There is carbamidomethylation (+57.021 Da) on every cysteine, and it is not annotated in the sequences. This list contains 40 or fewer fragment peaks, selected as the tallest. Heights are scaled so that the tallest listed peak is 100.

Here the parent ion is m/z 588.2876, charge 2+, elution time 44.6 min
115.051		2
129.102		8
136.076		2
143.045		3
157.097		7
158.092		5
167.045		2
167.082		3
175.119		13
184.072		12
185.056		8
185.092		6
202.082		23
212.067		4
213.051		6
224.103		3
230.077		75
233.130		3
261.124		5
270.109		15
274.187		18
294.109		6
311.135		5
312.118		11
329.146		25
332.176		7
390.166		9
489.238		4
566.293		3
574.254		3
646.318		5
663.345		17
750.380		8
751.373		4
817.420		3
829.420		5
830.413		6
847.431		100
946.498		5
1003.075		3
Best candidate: NDVPSPYEVR
How sure: firm, 99%
Modifications: none; Elemental formula: C51H78N14O18; Monoisotopic mass: 1174.5619 Da; Precursor error: -1.0 ppm; Intensity explained: 82%; Bonds covered: 7 of 9; From protein: Protein disulfide-isomerase A3 (PDIA3, P30101); Location: 439-448; Species: Homo sapiens; Measured neutral mass: 1174.561 Da
Peak annotations: 175.12: y1; 274.19: y2; 566.29: y4; 663.35: y5; 332.18: y5^2; 750.38: y6; 847.43: y7; 946.50: y8; 230.08: b2; 329.15: b3; 158.09: y1-NH3; 646.32: y5-NH3; 829.42: y7-H2O; 212.07: b2-H2O; 213.05: b2-NH3; 311.14: b3-H2O; 312.12: b3-NH3; 202.08: a2; 157.10: int. PS-CO; 167.08: int. PS-H2O; 185.09: int. PS; 233.13: int. PY-CO; 261.12: int. PY; 390.17: int. PYE; 574.25: int. PSPYE; 136.08: immonium Y

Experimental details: Sample: Homo sapiens. The sample: material: primary macrophages; treatment: uninfected; time: 6 h; extract: phosphopeptide enrichment (iron affinity); method: Q Exactive positive DDA top10 HCD, 110 min gradient. Ions fragmented via HCD.